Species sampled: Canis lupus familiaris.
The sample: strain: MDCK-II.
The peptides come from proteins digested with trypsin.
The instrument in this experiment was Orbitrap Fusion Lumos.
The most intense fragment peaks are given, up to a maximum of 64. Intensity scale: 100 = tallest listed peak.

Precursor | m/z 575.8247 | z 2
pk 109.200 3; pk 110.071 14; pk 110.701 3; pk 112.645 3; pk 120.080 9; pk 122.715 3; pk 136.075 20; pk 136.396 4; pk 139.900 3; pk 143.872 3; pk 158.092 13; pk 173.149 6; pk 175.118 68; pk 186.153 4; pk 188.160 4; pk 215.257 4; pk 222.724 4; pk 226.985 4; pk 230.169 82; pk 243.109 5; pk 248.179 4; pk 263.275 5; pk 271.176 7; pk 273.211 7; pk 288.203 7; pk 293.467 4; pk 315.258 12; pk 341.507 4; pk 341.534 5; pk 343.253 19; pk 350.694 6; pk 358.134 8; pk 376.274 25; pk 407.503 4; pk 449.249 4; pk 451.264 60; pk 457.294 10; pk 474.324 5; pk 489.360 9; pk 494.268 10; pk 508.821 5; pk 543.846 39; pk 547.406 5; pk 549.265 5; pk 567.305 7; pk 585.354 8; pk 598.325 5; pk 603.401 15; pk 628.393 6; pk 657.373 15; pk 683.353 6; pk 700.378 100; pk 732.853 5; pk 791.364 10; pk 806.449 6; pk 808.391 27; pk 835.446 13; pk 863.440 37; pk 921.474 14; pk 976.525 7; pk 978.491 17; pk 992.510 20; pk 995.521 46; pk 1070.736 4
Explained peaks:
| m/z | ion |
|---|---|
| 175.118 | y1+ |
| 288.203 | y2+ |
| 451.264 | y3+ |
| 808.391 | y6+ |
| 343.253 | b1+ |
| 457.294 | b2+ |
| 585.354 | b3+ |
| 700.378 | b4+ |
| 863.440 | b5+ |
| 976.525 | b6+ |
| 158.092 | y1-NH3+ |
| 271.176 | y2-NH3+ |
| 549.265 | y4-NH3+ |
| 791.364 | y6-NH3+ |
| 683.353 | b4-NH3+ |
| 315.258 | a1+ |
| 835.446 | a5+ |
| 567.305 | precursor-NH3++ |
| 243.109 | internal NQ |
| 358.134 | internal NQD |
| 136.075 | immonium Y |
| 230.169 | whole tag |
Putative peptide: (tmt)-INQDYIR
Est. probability: 99%
Other candidates: none found
Mods: a TMT 6/10/11-plex tag on the N-terminus; Error: +0.3 ppm; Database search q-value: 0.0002; Measured neutral mass: 1149.635 Da